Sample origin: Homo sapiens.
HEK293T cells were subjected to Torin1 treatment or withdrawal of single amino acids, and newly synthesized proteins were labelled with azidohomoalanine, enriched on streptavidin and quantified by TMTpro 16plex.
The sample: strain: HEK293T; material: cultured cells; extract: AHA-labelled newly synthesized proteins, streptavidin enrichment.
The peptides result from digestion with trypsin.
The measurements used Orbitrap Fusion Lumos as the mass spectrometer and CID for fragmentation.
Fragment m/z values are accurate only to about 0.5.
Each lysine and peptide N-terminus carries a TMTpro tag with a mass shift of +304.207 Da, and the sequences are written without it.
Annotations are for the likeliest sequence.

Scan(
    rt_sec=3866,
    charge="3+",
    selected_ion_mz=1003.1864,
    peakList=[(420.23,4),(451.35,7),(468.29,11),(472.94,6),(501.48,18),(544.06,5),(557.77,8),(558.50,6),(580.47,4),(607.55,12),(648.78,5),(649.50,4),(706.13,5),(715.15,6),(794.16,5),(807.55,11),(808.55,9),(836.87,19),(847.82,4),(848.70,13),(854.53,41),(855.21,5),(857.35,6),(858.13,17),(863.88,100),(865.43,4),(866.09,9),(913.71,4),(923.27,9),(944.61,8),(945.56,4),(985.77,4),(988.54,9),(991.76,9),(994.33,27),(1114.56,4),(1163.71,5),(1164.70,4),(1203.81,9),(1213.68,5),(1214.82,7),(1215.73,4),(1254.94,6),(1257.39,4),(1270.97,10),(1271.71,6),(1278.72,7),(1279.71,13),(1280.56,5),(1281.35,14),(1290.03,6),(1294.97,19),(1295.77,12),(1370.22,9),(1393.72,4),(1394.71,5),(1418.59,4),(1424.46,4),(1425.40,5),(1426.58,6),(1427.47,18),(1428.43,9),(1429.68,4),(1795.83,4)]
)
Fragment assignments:
1163.71  y6
1278.72  y7
1393.72  y8
1270.97  y18(2+)
468.29  b1
807.55  b4
944.61  b5
472.94  b5(2+)
501.48  b6(2+)
1114.56  b7
557.77  b7(2+)
1213.68  b8
607.55  b8(2+)
715.15  b10(2+)
865.43  b12(2+)
923.27  b13(2+)
945.56  b5+i
1164.70  y6+i
Peptide: YPIEHGIVTNWDDM[+15.9949]EKIWH
Match confidence: 50%
Next best: YPIEHGIVTNWDDMEKIWH[+15.9949] [30%]; YPIEHGIVTNWDDMEKIW[+15.9949]H [20%]
Precursor neutral mass: 3006.537 Da